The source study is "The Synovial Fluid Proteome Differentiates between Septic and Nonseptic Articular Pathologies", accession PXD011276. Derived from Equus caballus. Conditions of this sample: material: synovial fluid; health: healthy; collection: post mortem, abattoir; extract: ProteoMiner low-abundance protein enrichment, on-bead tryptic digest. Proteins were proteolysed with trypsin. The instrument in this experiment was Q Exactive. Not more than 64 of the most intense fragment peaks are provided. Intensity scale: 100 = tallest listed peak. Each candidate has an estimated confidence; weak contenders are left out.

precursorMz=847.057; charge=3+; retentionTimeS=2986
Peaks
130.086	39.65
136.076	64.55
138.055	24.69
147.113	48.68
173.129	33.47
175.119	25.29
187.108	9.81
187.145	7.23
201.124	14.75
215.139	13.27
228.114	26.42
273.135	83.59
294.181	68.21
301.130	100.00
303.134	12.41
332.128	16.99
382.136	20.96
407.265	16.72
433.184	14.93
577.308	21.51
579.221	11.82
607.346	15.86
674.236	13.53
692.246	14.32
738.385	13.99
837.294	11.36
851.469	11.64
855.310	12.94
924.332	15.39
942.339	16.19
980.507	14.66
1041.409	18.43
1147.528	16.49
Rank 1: HYGC(cam)SSYSVSSSEKEIMAEIFK - confident
PTMs: carbamidomethylation on C4
Molecular formula: C110H167N27O38S2
Calculated monoisotopic mass: 2538.1407 Da
Cleavages seen: 12 of 21
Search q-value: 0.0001
Source protein: Cathepsin B (CTSB, A0A3Q2LB56)
Residues: 269-290
Taxon: Equus caballus
Neutral mass: 2538.149 Da
Annotation: 130.086 y1-NH3, 136.076 imm Y, 147.113 y1, 187.108 internal SV, 273.135 a2, 294.181 y2, 301.130 b2, 332.128 internal MAE, 407.265 y3, 607.346 y5, 674.236 b6-H2O, 692.246 b6, 738.385 y6, 837.294 b7-H2O, 851.469 y7, 855.310 b7, 924.332 b8-H2O, 942.339 b8, 980.507 y8, 1041.409 b9